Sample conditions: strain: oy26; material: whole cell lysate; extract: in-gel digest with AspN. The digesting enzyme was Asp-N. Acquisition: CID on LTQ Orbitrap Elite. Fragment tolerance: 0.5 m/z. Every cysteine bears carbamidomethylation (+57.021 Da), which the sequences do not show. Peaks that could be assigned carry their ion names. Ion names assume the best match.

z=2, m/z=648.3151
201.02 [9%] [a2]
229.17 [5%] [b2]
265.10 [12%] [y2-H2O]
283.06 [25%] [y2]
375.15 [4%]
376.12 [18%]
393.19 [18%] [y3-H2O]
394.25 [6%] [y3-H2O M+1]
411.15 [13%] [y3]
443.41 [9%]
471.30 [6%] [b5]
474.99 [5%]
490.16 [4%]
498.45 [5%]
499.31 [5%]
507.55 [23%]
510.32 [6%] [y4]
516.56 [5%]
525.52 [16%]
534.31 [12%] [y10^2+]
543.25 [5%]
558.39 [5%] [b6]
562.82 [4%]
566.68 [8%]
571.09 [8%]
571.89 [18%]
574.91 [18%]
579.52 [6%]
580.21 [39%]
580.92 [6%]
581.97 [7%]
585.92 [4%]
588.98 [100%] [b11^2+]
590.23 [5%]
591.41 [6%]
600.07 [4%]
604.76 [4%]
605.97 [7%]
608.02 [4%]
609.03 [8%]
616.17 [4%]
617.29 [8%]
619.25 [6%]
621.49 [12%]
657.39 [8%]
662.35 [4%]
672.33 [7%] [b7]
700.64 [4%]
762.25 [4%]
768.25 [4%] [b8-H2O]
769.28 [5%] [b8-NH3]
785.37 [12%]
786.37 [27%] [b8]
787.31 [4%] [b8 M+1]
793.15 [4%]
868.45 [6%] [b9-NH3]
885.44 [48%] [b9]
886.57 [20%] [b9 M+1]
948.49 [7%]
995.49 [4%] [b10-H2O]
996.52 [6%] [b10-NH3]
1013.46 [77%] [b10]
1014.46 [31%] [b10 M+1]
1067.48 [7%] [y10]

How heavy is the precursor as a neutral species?
Applying (m/z − 1.00728) × 2 yields 1294.616 Da.

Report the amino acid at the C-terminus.
T, that is, threonine.

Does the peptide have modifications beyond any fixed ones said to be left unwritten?
Negative.

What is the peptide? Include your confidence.
DLGGKSNNVQYT, 99%

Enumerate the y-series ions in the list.
y2, y3, y4 and y10.

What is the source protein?
Isocitrate dehydrogenase [NAD] subunit 2, mitochondrial (idh2, Q9USP8), residues 360 to 371.

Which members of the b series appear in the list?
b2, b5, b6, b7, b8, b9, b10 and b11.